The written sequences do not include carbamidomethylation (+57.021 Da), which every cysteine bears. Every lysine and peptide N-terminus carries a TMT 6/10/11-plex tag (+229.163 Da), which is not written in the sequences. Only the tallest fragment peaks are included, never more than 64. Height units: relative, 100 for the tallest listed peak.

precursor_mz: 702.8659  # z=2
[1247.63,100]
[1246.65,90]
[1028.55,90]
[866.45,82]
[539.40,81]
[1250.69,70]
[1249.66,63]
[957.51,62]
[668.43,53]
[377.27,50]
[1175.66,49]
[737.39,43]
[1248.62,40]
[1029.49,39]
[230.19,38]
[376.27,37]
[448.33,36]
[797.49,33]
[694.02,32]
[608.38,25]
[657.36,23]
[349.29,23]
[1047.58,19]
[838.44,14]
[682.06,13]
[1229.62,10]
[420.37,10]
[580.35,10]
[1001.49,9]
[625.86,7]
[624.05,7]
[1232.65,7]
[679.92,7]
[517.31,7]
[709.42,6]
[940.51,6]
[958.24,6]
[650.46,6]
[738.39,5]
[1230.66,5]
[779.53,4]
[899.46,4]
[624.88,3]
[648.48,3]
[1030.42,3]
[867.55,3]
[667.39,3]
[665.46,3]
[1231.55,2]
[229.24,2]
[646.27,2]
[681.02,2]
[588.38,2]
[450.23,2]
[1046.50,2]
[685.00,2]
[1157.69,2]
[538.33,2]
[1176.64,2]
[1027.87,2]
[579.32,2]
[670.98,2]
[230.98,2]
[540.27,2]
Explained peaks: y1 376.27, y2 539.40, y3 668.43, y4 797.49, y5 957.51, y6 1028.55, b1 377.27, b2 448.33, b3 608.38, b4 737.39, b5 866.45, y3-H2O 650.46, y4-H2O 779.53, y5-NH3 940.51, a1 349.29, a2 420.37, a3 580.35, a4 709.42, a5 838.44, a6 1001.49, precursor-H2O^2 694.02, y2 isotope 540.27, b4 isotope 738.39, b5 isotope 867.55
Peptide call: FACEEYK - very high, 99%
Modified residues: only the fixed ones
Mass error: +0.8 ppm
Protein match: Histone-lysine N-methyltransferase SETD2 (SETD2, Q9BYW2)
Taxon: Homo sapiens
Measured neutral mass: 1403.717 Da

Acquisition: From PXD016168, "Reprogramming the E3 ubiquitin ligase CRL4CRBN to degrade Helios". Organism of origin: Homo sapiens. Conditions of this sample: run type: fraction series; strain: Jurkat; material: cells; health: T-cell acute lymphoblastic leukemia cell line; time: 4 hours; tmt channels: vehicle (DMSO) x3, ALV1 1 µM, ALV2 1 µM; fraction: 23. The peptides come from proteins digested with trypsin. The instrument in this experiment was Orbitrap Fusion Lumos; ions were fragmented by CID. Expect fragment mass errors of up to 0.5 m/z.